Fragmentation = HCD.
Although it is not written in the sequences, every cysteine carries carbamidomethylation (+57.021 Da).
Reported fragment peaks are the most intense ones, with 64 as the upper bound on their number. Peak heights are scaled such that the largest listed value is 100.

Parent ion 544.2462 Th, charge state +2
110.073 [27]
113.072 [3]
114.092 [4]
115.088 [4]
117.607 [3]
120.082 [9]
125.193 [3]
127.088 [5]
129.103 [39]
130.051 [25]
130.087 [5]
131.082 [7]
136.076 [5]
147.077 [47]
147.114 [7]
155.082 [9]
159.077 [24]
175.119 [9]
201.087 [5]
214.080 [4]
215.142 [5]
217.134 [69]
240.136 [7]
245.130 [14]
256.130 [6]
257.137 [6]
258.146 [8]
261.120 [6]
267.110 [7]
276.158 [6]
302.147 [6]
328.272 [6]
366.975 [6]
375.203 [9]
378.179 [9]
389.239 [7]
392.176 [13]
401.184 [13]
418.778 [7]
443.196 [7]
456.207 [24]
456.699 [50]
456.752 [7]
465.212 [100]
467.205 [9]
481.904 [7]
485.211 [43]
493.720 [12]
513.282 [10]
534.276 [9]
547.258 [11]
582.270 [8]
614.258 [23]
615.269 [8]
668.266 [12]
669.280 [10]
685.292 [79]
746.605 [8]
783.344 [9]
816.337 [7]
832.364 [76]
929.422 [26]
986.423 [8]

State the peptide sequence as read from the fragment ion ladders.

The neutral mass is 1086.478 Da for the 2+ precursor at m/z 544.2462.

Starting from water plus a proton (19.018), the y series reads from the C-terminus:
y1 147.077: +128.059 = Q
y2 261.120: +114.043 = N
y4 485.211: +224.091 = a gap that fits H + S (order open)
y5 614.258: +129.047 = E
y6 685.292: +71.034 = A
y7 832.364: +147.072 = F
y8 929.422: +97.058 = P
Remainder from the last y ion to MH+: 158.06 = a gap that fits A + S, or G + T (order open)

b series read N-terminus first; origin at a proton (1.007):
b2 159.077: +158.070 = a gap that fits A + S, or G + T (order open)
b3 256.130: +97.053 = P

So far the sequence reads <158.070>PFAE<224.091>NQ, with masses in place of the unread parts.

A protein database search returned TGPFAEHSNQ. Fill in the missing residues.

TG weighs 158.069, for the gap of 158.070.
HS weighs 224.091, for the gap of 224.091.
Total: 1086.473 Da calculated, 1086.478 Da from the precursor.

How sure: 99%
Annotated peaks: 465.212 y8 2+ | 685.292 y6 | 832.364 y7 | 217.134 int PF-CO | 456.699 y8-NH3 2+ | 147.077 y1 | 485.211 y4 | 110.073 Imm-H | 929.422 y8 | 130.051 y1-NH3 | 456.207 y8-H2O 2+ | 159.077 b2 | 614.258 y5 | 245.130 int PF | 493.720 y9 2+ | 668.266 y6-NH3 | 155.082 int GP | 467.205 y4-H2O | 120.082 Imm-F | 986.423 y9 | 582.270 int PFAEH | 267.110 int EH | 131.082 a2 | 261.120 y2 | 256.130 b3 | 127.088 int GP-CO | 201.087 int AE